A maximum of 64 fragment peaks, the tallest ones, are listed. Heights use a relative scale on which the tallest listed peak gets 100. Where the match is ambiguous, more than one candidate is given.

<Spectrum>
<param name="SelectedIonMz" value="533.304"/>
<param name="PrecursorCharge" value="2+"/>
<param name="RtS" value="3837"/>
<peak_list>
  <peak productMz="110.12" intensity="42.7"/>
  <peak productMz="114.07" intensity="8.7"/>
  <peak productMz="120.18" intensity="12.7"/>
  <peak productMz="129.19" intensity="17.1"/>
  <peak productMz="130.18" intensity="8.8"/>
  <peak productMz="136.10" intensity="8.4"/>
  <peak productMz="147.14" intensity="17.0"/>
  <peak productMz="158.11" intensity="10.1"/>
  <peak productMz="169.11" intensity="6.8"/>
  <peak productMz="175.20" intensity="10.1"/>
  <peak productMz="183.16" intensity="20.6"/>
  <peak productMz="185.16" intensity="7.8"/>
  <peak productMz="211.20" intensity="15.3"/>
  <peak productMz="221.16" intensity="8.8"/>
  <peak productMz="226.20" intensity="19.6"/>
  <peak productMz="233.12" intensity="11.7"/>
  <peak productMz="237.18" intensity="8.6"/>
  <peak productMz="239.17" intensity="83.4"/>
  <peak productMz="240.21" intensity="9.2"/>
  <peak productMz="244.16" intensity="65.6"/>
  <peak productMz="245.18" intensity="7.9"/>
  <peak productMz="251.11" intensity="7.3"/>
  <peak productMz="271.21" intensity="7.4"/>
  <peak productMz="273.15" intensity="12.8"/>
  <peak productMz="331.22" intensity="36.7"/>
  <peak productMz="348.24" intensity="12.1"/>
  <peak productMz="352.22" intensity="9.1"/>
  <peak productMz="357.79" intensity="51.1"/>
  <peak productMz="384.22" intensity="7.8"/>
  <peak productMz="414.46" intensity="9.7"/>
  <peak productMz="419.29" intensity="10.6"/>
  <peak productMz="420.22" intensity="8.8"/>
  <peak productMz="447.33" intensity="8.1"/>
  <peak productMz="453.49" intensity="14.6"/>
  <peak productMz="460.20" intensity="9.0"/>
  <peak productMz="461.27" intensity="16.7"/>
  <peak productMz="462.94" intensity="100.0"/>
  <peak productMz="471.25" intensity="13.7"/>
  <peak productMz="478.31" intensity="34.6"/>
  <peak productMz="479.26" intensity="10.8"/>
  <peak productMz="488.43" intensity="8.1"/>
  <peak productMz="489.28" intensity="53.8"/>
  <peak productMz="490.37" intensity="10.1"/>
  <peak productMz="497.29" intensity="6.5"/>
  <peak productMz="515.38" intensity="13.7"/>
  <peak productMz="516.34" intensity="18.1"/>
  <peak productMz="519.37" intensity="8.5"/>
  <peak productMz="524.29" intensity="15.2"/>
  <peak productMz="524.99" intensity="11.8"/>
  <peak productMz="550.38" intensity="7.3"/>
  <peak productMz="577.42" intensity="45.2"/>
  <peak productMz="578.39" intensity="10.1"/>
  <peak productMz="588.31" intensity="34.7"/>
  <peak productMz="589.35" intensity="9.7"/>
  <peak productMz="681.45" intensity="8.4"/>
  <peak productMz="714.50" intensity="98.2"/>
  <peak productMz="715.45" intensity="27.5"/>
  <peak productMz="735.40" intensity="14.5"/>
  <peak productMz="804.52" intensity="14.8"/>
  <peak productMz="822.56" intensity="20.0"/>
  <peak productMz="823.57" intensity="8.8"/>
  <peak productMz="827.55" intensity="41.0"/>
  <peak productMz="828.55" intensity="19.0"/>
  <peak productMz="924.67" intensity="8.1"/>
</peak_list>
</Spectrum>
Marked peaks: y1 147.14, y2 244.16, y3 331.22, y4 478.31, y5 577.42, y6 714.50, y6++ 357.79, y7 827.55, y7++ 414.46, y8 924.67, y8++ 462.94, b2 239.17, b3 352.22, b4 489.28, b5 588.31, b6 735.40, b7 822.56, y1-H2O 129.19, y2-H2O 226.20, b2-H2O 221.16, b4-H2O 471.25, b7-H2O 804.52, a1 114.07, a2 211.20, y4-NH3 or a4 461.27, prec-H2O++ 524.29, imm(H) 110.12, imm(F) 120.18, y4 13C 479.26, b4 13C 490.37, y5 13C 578.39, b5 13C 589.35, y6 13C 715.45, b7 13C 823.57, y7 13C 828.55
Call: (+27.99)-IPLHVFSPK
Match confidence: 0.80
Runners-up: something else - 0.20
Precursor neutral mass: 1064.593 Da

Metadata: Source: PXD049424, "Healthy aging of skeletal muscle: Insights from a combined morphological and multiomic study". Organism(s): Homo sapiens. Sample conditions: material: skeletal muscle biopsy; clinical group: healthy (no neuromuscular disorder); extract: whole tissue protein lysate, tryptic digest. The digesting enzyme was trypsin. Acquisition: HCD on Orbitrap Fusion Lumos. Low-resolution MS/MS; allow 0.5 m/z on fragment masses.